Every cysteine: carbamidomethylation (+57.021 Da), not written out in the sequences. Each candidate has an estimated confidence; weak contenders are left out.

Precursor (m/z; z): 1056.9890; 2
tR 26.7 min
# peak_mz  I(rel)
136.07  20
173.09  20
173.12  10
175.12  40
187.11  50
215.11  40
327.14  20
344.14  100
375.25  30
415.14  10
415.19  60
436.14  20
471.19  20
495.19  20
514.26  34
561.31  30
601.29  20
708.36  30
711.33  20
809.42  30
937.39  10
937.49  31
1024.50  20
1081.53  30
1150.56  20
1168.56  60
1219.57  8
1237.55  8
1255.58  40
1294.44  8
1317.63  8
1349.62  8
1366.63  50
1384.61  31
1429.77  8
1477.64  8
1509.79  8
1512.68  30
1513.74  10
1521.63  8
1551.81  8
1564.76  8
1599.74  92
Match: DVEAVSQESSGSGATFGESLR - 0.99
Molecular formula: C86H137N25O37
Monoisotopic mass: 2111.9607 Da
Precursor mass error: +1.3 ppm
Backbone bonds with an ion: 15 of 20
Measured neutral mass: 2111.963 Da
Residues the ladder does not order: D1-V2, G13-A14, G17-L20
Ion assignments:
173.09: internal-AT
175.12: y1
187.11: a2
215.11: b2
344.14: b3
415.19: b4
514.26: b5
561.31: y5
601.29: b6
708.36: y6
711.33: b7-18
809.42: y7
937.49: y9
1024.50: y10
1081.53: y11
1150.56: y12-18
1168.56: y12
1255.58: y13
1366.63: y14-18
1384.61: y14
1512.68: y15
1599.74: y16

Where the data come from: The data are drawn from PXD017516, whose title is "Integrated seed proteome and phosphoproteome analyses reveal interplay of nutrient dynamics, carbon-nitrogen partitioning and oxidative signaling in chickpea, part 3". Origin (species): Cicer arietinum. Recorded for this sample: material: seed; extract: TiO2 phosphopeptide enrichment. Protease used: trypsin. Source instrument: TripleTOF 6600.